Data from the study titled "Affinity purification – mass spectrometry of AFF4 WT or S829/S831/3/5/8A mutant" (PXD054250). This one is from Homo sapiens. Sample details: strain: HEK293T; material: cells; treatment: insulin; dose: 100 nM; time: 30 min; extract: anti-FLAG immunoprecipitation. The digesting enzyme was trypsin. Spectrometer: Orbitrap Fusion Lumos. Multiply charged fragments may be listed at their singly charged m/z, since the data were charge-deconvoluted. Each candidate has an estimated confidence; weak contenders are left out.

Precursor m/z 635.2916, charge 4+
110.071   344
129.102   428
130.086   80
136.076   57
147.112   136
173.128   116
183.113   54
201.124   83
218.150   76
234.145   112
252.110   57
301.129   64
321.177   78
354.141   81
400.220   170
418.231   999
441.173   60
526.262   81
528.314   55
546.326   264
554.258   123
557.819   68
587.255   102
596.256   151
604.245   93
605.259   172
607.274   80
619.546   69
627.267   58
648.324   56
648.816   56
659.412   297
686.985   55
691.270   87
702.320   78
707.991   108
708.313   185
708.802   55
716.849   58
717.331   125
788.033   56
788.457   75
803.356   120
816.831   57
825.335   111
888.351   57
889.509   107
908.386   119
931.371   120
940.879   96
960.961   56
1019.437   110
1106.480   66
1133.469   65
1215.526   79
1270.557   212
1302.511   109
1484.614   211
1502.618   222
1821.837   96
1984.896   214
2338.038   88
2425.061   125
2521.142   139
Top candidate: LSSEHYSSQSHGN[+0.9840]SM[+15.9949]TELKPSSK - fairly confident, 90%
Mods: deamidation on N13 and oxidation on M15 | Precursor error: +1.3 ppm | Bonds covered: 16 of 22 | Measured neutral mass: 2537.137 Da | Order taken from the database: S3-E4, S7-Q9, H11-S14
Identified fragments:
y1 147.11
y2 234.15
y3 321.18
y4 418.23
y5 546.33
y6 659.41
y7 788.46
y8 889.51
y13^2+ 716.85
y17 1821.84
y18 1984.90
y19^3+ 707.99
y21 2338.04
y22 2425.06
b2 201.12
b5 554.26
b6 717.33
b9 1019.44
b10 1106.48
b14 1502.62
b15^2+ 825.34
y1-H2O 129.10
y1-NH3 130.09
y4-H2O 400.22
y5-H2O 528.31
b2-H2O 183.11
b14-H2O 1484.61
b17-H2O^2+ 931.37
a2 173.13
a5 526.26
internal HY 301.13
internal SEH 354.14
internal SSEH 441.17
imm H 110.07
imm Y 136.08